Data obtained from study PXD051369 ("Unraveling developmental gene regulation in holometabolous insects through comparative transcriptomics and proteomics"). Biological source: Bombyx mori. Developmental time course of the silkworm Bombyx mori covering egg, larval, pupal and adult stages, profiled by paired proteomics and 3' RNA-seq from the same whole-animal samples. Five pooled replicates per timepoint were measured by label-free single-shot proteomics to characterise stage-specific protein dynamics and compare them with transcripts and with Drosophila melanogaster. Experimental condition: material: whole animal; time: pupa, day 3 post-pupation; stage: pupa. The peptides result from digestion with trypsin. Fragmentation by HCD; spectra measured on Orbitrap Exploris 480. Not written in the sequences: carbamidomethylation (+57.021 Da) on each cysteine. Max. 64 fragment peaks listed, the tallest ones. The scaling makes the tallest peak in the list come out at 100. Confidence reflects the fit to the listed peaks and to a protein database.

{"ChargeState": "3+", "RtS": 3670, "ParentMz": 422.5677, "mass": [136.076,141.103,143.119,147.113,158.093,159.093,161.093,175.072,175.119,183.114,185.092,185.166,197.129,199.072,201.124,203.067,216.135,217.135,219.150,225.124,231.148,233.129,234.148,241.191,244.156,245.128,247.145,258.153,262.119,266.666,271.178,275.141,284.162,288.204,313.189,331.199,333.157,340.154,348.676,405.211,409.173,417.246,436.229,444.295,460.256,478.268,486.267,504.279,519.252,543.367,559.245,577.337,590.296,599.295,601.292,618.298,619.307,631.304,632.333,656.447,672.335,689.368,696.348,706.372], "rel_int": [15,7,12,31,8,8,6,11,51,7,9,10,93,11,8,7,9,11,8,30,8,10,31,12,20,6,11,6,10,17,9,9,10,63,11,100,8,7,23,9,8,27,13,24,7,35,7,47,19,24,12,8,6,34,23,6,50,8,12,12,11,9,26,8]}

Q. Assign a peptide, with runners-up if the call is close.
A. VKNFAEVFPSK
Confidence in the match: secure

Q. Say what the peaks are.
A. {"y1": 147.113, "y2-H2O": 216.135, "y2": 234.148, "y3-H2O": 313.189, "y3": 331.199, "internal NFA": 333.157, "y4-H2O": 460.256, "y4": 478.268, "y5": 577.337, "b6-NH3": 672.335, "b6": 689.368, "y6": 706.372}